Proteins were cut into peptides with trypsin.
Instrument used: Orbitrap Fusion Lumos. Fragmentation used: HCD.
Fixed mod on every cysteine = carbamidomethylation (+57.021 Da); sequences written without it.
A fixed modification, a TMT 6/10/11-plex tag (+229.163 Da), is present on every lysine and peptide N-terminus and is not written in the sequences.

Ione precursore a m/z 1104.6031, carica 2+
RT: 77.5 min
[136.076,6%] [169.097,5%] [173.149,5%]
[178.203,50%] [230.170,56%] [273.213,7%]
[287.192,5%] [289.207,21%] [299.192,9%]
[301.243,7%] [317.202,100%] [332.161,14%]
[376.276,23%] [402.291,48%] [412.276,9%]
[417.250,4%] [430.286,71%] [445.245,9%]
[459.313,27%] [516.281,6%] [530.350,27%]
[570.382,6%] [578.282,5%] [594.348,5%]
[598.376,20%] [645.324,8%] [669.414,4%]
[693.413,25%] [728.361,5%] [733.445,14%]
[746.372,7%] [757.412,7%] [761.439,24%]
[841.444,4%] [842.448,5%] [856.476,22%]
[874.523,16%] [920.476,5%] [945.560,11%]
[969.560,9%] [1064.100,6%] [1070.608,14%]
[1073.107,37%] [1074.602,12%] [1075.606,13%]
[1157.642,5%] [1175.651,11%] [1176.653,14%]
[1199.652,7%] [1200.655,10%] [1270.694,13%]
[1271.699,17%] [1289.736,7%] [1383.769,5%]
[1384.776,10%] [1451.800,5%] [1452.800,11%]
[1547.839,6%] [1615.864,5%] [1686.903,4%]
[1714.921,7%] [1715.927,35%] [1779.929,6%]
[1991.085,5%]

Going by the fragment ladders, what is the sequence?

Precursor (2+) at m/z 1104.6031: neutral mass 2207.192 Da.

Take water plus a proton (19.018) as the start and read the y series from the C-terminus:
y1 376.276: +357.258 = K(+229.16)
y3 594.348: +218.072 = a gap consistent with A + M(+15.99), or M + S
y4 757.412: +163.064 = Y
y5 920.476: +163.064 = Y
Delta (MH+ - last y): 1287.72 = a gap (residues unknown)

b ions: N-terminus first, starting mass one proton (1.007):
b1 317.202: +316.195 = S with the terminal +229.16
b2 430.286: +113.084 = L/I
b4 598.376: +168.090 = a gap consistent with A + P
b5 761.439: +163.063 = Y
b6 874.523: +113.084 = L/I
b7 945.560: +71.037 = A
b8 1074.602: +129.042 = E
b9 1175.651: +101.049 = T
b11 1451.800: +276.149 = a gap consistent with L/I + Y

Across the two ladders, b 1175.651 to the complement of y 920.476: 113.08 = L/I

That gives SL[168.090 Da]YLAETLYY[218.072 Da]K; these steps do not settle the rest. Any L could be I.

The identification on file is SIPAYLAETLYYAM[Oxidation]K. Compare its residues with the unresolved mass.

The gap of 168.090 is PA, calculated 168.090.
The gap of 218.072 is AM[Oxidation], calculated 218.073.
Its calculated mass is 2207.195 Da, and the precursor gives 2207.192.

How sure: 99%
Annotated peaks: 136.08 immonium Y, 169.10 int PA, 230.17 cleaved tag, 289.21 a1, 317.20 b1, 332.16 int PAY, 376.28 y1, 402.29 a2, 412.28 b2-H2O, 430.29 b2, 445.25 int IPAY, 459.31 y2-CH4SO, 516.28 int PAYLA, 530.35 y3-CH4SO, 570.38 a4, 594.35 y3, 598.38 b4, 645.32 int PAYLAE, 693.41 y4-CH4SO, 733.45 a5, 757.41 y4, 761.44 b5, 841.44 y12++, 856.48 y5-CH4SO, 874.52 b6, 920.48 y5, 945.56 b7, 969.56 y6-CH4SO, 1070.61 y7-CH4SO, 1074.60 b8, 1075.61 b8 iso1, 1157.64 b9-H2O, 1175.65 b9, 1176.65 b9 iso1, 1199.65 y8-CH4SO, 1200.66 y8-CH4SO iso1, 1270.69 y9-CH4SO, 1271.70 y9-CH4SO iso1, 1383.77 y10-CH4SO, 1451.80 b11, 1714.92 y13-CH4SO